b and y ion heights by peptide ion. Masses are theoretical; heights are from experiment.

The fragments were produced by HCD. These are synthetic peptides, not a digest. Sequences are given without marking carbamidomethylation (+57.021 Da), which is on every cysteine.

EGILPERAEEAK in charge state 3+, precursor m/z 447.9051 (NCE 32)
147.113/11.0 [y1]
187.071/2.0 [b2]
218.150/19.0 [y2]
347.193/2.0 [y3]
352.190/1.0 [y6++]
416.712/2.0 [y7++]
465.238/100.0 [y8++]
521.780/15.0 [y9++]
606.833/2.0 [y11++]
703.373/1.0 [y6]
832.416/2.0 [y7]
929.469/4.0 [y8]

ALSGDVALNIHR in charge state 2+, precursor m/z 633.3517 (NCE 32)
175.119/19.0 [y1]
185.128/34.0 [b2]
272.160/8.0 [b3]
312.178/19.0 [y2]
362.217/3.0 [y6++]
411.751/7.0 [y7++]
425.262/8.0 [y3]
444.209/9.0 [b5]
469.264/3.0 [y8++]
497.775/9.0 [y9++]
539.305/28.0 [y4]
541.291/32.0 [y10++]
543.277/5.0 [b6]
597.833/7.0 [y11++]
614.314/3.0 [b7]
652.389/43.0 [y5]
723.426/83.0 [y6]
822.494/35.0 [y7]
841.441/1.0 [b9]
937.521/16.0 [y8]
994.543/36.0 [y9]
1081.575/100.0 [y10]

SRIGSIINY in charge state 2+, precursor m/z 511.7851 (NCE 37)
182.081/29.0 [y1]
244.140/5.0 [b2]
296.124/17.0 [y2]
414.246/3.0 [b4]
501.278/36.0 [b5]
614.362/100.0 [b6]
727.446/35.0 [b7]
841.489/22.0 [b8]

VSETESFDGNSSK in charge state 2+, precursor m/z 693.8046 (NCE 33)
147.113/7.0 [y1]
187.108/33.0 [b2]
234.145/10.0 [y2]
316.150/7.0 [b3]
321.177/16.0 [y3]
417.198/8.0 [b4]
435.220/9.0 [y4]
492.241/55.0 [y5]
536.233/2.0 [y10++]
546.241/3.0 [b5]
607.268/48.0 [y6]
754.337/41.0 [y7]
841.369/100.0 [y8]
952.389/13.0 [b9]
970.411/46.0 [y9]
1071.459/62.0 [y10]
1200.501/23.0 [y11]
1287.534/29.0 [y12]

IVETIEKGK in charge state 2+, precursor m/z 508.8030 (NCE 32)
147.113/9.0 [y1]
204.134/7.0 [y2]
213.160/50.0 [b2]
332.229/18.0 [y3]
338.205/1.0 [y6++]
342.202/6.0 [b3]
402.727/8.0 [y7++]
407.239/1.0 [b7++]
452.261/19.0 [y8++]
461.272/14.0 [y4]
574.356/12.0 [y5]
675.404/35.0 [y6]
804.446/100.0 [y7]
903.515/28.0 [y8]

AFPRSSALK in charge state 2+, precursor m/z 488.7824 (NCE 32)
147.113/69.0 [y1]
219.113/18.0 [b2]
260.197/15.0 [y2]
331.234/1.0 [y3]
359.188/2.0 [b7++]
379.730/56.0 [y7++]
453.264/17.0 [y8++]
472.267/4.0 [b4]
505.298/3.0 [y5]
559.299/1.0 [b5]
646.331/9.0 [b6]
661.399/2.0 [y6]
717.368/88.0 [b7]
758.452/100.0 [y7]
830.452/75.0 [b8]
905.520/3.0 [y8]

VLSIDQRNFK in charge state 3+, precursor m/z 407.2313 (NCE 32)
147.113/18.0 [y1]
213.160/16.0 [b2]
294.181/7.0 [y2]
300.192/1.0 [b3]
346.696/39.0 [y5++]
404.209/18.0 [y6++]
408.224/4.0 [y3]
460.751/24.0 [y7++]
504.267/100.0 [y8++]
560.809/31.0 [y9++]
692.384/49.0 [y5]
807.411/74.0 [y6]
920.495/10.0 [y7]
1007.527/11.0 [y8]

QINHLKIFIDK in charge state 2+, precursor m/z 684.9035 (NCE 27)
147.113/59.0 [y1]
242.150/34.0 [b2]
262.140/100.0 [y2]
356.193/14.0 [b3]
375.224/36.0 [y3]
507.311/16.0 [y8++]
522.292/34.0 [y4]
564.332/54.0 [y9++]
606.336/14.0 [b5]
611.851/46.0 [b10++]
620.874/32.0 [y10++]
635.376/29.0 [y5]
763.471/37.0 [y6]
847.515/13.0 [b7]
876.555/24.0 [y7]
994.583/16.0 [b8]
1013.614/28.0 [y8]
1107.667/21.0 [b9]
1127.657/45.0 [y9]
1222.694/10.0 [b10]

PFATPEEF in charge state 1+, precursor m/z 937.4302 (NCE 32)
166.086/10.0 [y1]
245.128/34.0 [b2]
316.166/66.0 [b3]
417.213/43.0 [b4]
521.224/100.0 [y4]
622.272/15.0 [y5]

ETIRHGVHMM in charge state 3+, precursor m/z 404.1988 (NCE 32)
150.058/77.5 [y1]
231.098/5.0 [b2]
281.099/42.5 [y2]
319.174/5.0 [b5++]
347.685/15.0 [b6++]
356.157/2.5 [y6++]
397.219/5.0 [b7++]
418.158/25.0 [y3]
465.749/35.0 [b8++]
490.749/17.5 [y8++]
500.283/12.5 [b4]
531.269/25.0 [b9++]
541.273/20.0 [y9++]
574.248/15.0 [y5]
637.342/5.0 [b5]
694.363/15.0 [b6]
711.307/7.5 [y6]
793.432/100.0 [b7]
930.490/2.5 [b8]